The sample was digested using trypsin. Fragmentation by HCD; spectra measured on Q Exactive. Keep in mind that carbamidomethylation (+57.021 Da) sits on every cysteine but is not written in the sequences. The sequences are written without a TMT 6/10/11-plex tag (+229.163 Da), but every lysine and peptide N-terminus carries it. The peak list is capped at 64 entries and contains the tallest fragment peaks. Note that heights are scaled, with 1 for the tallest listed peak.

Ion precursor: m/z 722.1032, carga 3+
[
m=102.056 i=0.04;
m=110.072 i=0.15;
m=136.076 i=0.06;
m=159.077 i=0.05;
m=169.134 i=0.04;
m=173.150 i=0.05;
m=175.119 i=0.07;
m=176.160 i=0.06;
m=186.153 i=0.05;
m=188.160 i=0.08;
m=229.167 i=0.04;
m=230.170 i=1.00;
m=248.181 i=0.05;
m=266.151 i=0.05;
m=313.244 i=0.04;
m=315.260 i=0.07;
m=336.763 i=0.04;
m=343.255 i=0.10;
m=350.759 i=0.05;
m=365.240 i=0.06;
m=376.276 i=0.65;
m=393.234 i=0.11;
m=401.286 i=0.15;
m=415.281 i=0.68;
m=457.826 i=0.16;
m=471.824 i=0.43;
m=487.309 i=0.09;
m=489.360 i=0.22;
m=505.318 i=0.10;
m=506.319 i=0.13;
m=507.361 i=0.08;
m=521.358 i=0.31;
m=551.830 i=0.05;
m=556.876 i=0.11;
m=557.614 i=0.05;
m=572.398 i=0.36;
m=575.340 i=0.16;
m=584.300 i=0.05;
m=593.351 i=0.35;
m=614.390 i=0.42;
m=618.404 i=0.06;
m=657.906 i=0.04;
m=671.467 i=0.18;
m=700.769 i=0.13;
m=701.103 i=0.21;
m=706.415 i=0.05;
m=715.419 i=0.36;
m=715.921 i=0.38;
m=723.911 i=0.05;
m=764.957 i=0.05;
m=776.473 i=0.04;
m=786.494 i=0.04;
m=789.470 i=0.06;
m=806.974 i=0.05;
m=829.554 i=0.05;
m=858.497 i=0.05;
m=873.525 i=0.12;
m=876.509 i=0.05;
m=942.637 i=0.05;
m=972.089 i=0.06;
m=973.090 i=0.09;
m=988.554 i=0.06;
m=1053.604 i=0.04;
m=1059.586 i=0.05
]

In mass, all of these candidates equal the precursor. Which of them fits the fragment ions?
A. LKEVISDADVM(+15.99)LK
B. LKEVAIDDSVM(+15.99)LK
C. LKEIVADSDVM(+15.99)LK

Option C, LKEIVADSDVM(+15.99)LK.

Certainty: confident, 99%
Explained peaks:
| m/z | ion |
|---|---|
| 102.06 | imm E |
| 230.17 | tag ion |
| 315.26 | a1 |
| 343.26 | b1 |
| 350.76 | b2^2 |
| 376.28 | y1 |
| 415.28 | b3^2 |
| 471.82 | b4^2 |
| 489.36 | y2 |
| 521.36 | b5^2 |
| 556.88 | b6^2 |
| 572.40 | y3-64 |
| 614.39 | b7^2 |
| 657.91 | b8^2 |
| 671.47 | y4-64 |
| 700.77 | parent-64^3 |
| 701.10 | parent-64^3 13C |
| 706.42 | b9-18^2 |
| 715.42 | b9^2 |
| 715.92 | b9^2 13C |
| 764.96 | b10^2 |
| 786.49 | y5-64 |
| 829.55 | b3 |
| 873.53 | y6-64 |
| 942.64 | b4 |
| 988.55 | y7-64 |
| 1059.59 | y8-64 |